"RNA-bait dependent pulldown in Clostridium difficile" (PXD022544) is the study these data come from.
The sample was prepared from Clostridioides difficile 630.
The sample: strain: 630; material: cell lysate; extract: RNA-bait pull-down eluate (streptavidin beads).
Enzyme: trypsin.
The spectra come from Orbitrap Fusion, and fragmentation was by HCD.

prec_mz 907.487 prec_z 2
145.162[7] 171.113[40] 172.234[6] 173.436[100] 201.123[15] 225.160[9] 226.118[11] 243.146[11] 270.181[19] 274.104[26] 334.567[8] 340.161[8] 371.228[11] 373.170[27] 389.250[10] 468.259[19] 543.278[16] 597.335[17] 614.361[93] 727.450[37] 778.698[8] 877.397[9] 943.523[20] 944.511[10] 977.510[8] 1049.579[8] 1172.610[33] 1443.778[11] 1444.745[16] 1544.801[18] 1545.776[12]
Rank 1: AVVTGDVTQTDLPQNKK (99%)
Calculated mass: 1812.9581 Da | Matched intensity: 62% | Bonds covered: 8 of 16 | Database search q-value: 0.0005 | Protein's organism: Clostridioides difficile
Fragment ions:
145.162[7](unassigned) 171.113[40](b2) 172.234[6](unassigned) 173.436[100](unassigned) 201.123[15](internal-VT) 225.160[9](unassigned) 226.118[11](internal-PQ) 243.146[11](internal-NK) 270.181[19](b3) 274.104[26](internal-TGD) 334.567[8](unassigned) 340.161[8](internal-PQN) 371.228[11](b4) 373.170[27](internal-VTGD) 389.250[10](y3) 468.259[19](internal-PQNK) 543.278[16](b6) 597.335[17](y5-NH3) 614.361[93](y5) 727.450[37](y6) 778.698[8](unassigned) 877.397[9](unassigned) 943.523[20](y8) 944.511[10](unassigned) 977.510[8](unassigned) 1049.579[8](unassigned) 1172.610[33](unassigned) 1443.778[11](unassigned) 1444.745[16](unassigned) 1544.801[18](y14) 1545.776[12](unassigned)